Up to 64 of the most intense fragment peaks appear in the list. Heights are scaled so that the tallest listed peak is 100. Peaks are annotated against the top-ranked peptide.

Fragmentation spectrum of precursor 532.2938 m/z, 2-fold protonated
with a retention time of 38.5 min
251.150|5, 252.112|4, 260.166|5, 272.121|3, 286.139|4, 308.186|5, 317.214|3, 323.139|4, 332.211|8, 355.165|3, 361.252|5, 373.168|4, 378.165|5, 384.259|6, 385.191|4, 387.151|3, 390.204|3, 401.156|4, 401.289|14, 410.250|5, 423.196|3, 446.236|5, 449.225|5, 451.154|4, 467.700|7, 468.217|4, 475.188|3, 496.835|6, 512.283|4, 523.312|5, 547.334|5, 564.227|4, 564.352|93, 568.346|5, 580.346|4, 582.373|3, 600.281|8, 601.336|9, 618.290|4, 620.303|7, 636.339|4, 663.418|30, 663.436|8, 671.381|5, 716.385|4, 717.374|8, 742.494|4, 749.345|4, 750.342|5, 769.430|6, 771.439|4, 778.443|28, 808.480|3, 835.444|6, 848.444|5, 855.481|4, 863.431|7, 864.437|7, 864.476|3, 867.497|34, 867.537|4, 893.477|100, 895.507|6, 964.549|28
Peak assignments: 401.289 is y3 | 564.352 is y4 | 663.418 is y5 | 332.211 is y5²⁺ | 778.443 is y6 | 893.477 is y7 | 286.139 is b3 | 384.259 is y3-NH3 | 547.334 is y4-NH3 | 378.165 is int(DVY)
Suggested sequence: GIDDVYLLR
Confidence: confident
Alternative assignments: -
Mods: none
Molecular formula: C48H78N12O15
Precursor error: +2.0 ppm
Matched intensity: 48%
Cleavages seen: 5 of 8
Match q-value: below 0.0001
Measured neutral mass: 1062.573 Da

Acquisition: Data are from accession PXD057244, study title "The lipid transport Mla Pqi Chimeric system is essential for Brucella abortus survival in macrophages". The sample originates from Brucella abortus. The sample: material: cell lysate; extract: Strep-tag affinity pull-down of MpcA (MagStrep XT beads). The proteins were cleaved with trypsin. Spectrometer: timsTOF Pro.